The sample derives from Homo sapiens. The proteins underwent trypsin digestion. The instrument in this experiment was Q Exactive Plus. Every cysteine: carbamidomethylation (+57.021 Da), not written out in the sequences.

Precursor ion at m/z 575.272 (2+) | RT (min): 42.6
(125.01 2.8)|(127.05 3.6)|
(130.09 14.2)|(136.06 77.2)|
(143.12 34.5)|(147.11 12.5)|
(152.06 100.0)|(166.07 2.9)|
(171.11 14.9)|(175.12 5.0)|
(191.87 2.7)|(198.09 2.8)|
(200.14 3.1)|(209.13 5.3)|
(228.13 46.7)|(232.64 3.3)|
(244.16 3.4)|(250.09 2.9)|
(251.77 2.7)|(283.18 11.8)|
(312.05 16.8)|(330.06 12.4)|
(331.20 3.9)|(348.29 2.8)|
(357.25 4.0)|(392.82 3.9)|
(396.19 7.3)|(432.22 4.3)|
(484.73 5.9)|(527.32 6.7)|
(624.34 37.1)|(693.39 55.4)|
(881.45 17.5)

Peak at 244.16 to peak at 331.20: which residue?
Gap: 87.04 | Match: serine (S) | Residue mass: 87.03

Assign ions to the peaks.
mz,ion
693.39,y7-H3PO4+
228.13,b3+
143.12,a2+
881.45,y9-H3PO4+
171.11,b2+
130.09,y1-NH3+
147.11,y1+
396.19,y7++
527.32,y5+
331.20,y3+
244.16,y2+
200.14,a3+

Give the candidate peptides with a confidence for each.
AVGMPS(ph)PVSPK, probability 0.99

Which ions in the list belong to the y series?
y1, y2, y3, y5 and y7.

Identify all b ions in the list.
b2 and b3.

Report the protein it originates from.
AF4/FMR2 family member 4 (AFF4, Q9UHB7), residues 1050 to 1060.

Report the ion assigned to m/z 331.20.
The ion at m/z 331.20 is y3+, corresponding to the last 3 residues (SPK), charge 1+.